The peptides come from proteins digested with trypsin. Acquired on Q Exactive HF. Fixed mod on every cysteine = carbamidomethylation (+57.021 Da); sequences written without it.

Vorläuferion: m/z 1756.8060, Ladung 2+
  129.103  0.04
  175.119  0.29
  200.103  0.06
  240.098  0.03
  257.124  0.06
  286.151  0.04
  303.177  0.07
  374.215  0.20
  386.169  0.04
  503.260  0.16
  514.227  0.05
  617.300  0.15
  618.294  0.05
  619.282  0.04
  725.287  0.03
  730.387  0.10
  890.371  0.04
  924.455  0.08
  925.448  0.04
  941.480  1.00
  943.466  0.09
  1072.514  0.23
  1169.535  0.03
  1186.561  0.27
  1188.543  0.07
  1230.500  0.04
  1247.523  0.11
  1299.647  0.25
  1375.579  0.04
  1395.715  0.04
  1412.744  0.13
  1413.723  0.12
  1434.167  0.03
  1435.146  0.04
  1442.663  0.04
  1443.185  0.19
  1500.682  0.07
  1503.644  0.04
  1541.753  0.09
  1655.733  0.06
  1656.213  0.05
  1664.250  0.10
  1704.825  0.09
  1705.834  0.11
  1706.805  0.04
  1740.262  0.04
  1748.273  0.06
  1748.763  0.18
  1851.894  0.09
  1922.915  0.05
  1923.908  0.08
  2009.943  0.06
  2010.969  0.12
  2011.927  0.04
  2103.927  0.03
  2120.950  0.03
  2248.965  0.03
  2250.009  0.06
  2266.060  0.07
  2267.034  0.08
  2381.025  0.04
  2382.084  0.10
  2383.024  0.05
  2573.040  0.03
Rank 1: ADAQQN(+0.98)NFNKDQQSAFYEILNMPNLNEAQR [0.40]; alternatively ADAQQNN(+0.98)FNKDQQSAFYEILNMPNLNEAQR [0.35]; alternatively ADAQQNNFN(+0.98)KDQQSAFYEILNMPNLNEAQR [0.15]
Observed mass: 3511.597 Da
Peak labels (best match):
  129.103  0.04 [unassigned]
  175.119  0.29 [y1]
  200.103  0.06 [int(AQ)]
  240.098  0.03 [b3-18]
  257.124  0.06 [int(QQ)]
  286.151  0.04 [y2-17]
  303.177  0.07 [y2]
  374.215  0.20 [y3]
  386.169  0.04 [b4]
  503.260  0.16 [y4]
  514.227  0.05 [b5]
  617.300  0.15 [y5]
  618.294  0.05 [unassigned]
  619.282  0.04 [unassigned]
  725.287  0.03 [b7-18]
  730.387  0.10 [y6]
  890.371  0.04 [b8]
  924.455  0.08 [y8-17]
  925.448  0.04 [unassigned]
  941.480  1.00 [y8]
  943.466  0.09 [unassigned]
  1072.514  0.23 [y9]
  1169.535  0.03 [y10-17]
  1186.561  0.27 [y10]
  1188.543  0.07 [unassigned]
  1230.500  0.04 [b11-17]
  1247.523  0.11 [b11]
  1299.647  0.25 [y11]
  1375.579  0.04 [b12]
  1395.715  0.04 [y12-17]
  1412.744  0.13 [y12]
  1413.723  0.12 [unassigned]
  1434.167  0.03 [y24-17(2+)]
  1435.146  0.04 [unassigned]
  1442.663  0.04 [y24(2+)]
  1443.185  0.19 [unassigned]
  1500.682  0.07 [unassigned]
  1503.644  0.04 [b13]
  1541.753  0.09 [y13]
  1655.733  0.06 [unassigned]
  1656.213  0.05 [unassigned]
  1664.250  0.10 [unassigned]
  1704.825  0.09 [y14]
  1705.834  0.11 [y14+i]
  1706.805  0.04 [unassigned]
  1740.262  0.04 [unassigned]
  1748.273  0.06 [precursor-17(2+)]
  1748.763  0.18 [precursor-17(2+)+i]
  1851.894  0.09 [y15]
  1922.915  0.05 [y16]
  1923.908  0.08 [y16+i]
  2009.943  0.06 [y17]
  2010.969  0.12 [unassigned]
  2011.927  0.04 [unassigned]
  2103.927  0.03 [unassigned]
  2120.950  0.03 [unassigned]
  2248.965  0.03 [unassigned]
  2250.009  0.06 [unassigned]
  2266.060  0.07 [y19]
  2267.034  0.08 [unassigned]
  2381.025  0.04 [unassigned]
  2382.084  0.10 [unassigned]
  2383.024  0.05 [unassigned]
  2573.040  0.03 [unassigned]